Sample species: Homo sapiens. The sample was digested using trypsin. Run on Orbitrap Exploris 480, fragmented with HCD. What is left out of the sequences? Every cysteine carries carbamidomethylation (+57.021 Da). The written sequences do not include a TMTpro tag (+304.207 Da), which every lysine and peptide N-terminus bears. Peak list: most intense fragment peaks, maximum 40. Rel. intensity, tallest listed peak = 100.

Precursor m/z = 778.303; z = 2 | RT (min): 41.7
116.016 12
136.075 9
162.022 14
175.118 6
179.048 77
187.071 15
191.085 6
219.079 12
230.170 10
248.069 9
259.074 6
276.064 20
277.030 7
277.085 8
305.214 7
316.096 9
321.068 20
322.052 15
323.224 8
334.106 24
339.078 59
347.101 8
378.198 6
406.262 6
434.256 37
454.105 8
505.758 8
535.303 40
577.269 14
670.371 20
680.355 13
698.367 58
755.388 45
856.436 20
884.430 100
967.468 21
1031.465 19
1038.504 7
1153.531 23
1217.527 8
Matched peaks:
179.05  y1 +C
339.08  y2 +C
454.11  y3 +D
434.26  b1 +E
535.30  b2 +T
698.37  b3 +Y
755.39  b4 +G
884.43  b5 +E
1031.47  b6 +M(+15.99)
1217.53  b8 +AD
321.07  y2-18
680.36  b3-18
967.47  b6-64
1038.50  b7-64
1153.53  b8-64
406.26  a1
670.37  a3
856.44  a5
187.07  int. GE
191.09  int. M(+15.99)A-28
219.08  int. M(+15.99)A
248.07  int. DC-28
259.07  int. EM(+15.99)-18
276.06  int. DC
277.09  int. EM(+15.99)
316.10  int. GEM(+15.99)-18
334.11  int. GEM(+15.99)
347.10  int. ADC
136.08  imm. Y
305.21  whole tag
Candidate peptides: {"ETYGEM(+15.99)ADCC": "almost certain, 99%"}
Mods: oxidation on M6
Elemental formula: C55[13C]7H95N13[15N]2O25S3
Monoisotopic mass: 1554.5961 Da
Protein match: Albumin (ALB, P02768)
Protein's organism: Homo sapiens
Termini: one end was not made by the enzyme